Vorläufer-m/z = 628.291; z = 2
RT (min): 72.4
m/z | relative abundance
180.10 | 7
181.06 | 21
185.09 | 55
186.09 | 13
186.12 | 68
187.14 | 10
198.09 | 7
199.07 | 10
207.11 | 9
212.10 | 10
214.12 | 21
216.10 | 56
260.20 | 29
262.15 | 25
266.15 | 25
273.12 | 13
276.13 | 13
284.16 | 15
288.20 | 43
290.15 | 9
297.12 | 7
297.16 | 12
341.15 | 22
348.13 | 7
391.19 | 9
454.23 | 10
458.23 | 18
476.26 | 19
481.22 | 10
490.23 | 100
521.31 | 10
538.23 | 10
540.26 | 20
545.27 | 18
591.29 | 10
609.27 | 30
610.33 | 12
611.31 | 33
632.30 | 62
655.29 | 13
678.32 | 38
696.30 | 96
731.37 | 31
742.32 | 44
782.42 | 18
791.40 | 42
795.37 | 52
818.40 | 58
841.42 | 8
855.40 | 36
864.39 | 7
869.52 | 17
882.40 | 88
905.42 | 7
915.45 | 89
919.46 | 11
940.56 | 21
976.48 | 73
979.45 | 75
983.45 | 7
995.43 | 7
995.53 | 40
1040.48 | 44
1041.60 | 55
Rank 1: SQGQLSDAFM(+15.99)R, 0.90
Molecular formula: C51H82N16O19S; Share of listed intensity explained: 24%; Order not fixed by the main ion series: S1-Q2, A8-R11
Fragment matches: 976.48 = y9-CH4SO | 216.10 = b2 | 1040.48 = y9 | 742.32 = y6 | 791.40 = y7-CH4SO | 678.32 = y6-CH4SO | 855.40 = y7 | 540.26 = y4 | 476.26 = y4-CH4SO | 273.12 = b3 | 655.29 = y5 | 919.46 = y8-CH4SO | 591.29 = y5-CH4SO | 199.07 = b2-NH3 | 983.45 = y8 | 198.09 = b2-H2O
Likely co-fragmented peptide: AGFPSVSAM(+15.99)ESR (2+, m/z 627.79): 262.15 = y2 | 276.13 = b3 | 391.19 = y3 | 538.23 = y4 | 609.27 = y5 | 696.30 = y6 | 795.37 = y7 | 864.39 = b9 | 882.40 = y8 | 979.45 = y9

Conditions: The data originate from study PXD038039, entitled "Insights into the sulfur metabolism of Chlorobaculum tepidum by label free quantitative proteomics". Organism: Chlorobaculum tepidum TLS. Sample details: material: whole cell lysate; time: 40 hours post incubation. Cleaved with trypsin. Fragment ions were generated by HCD.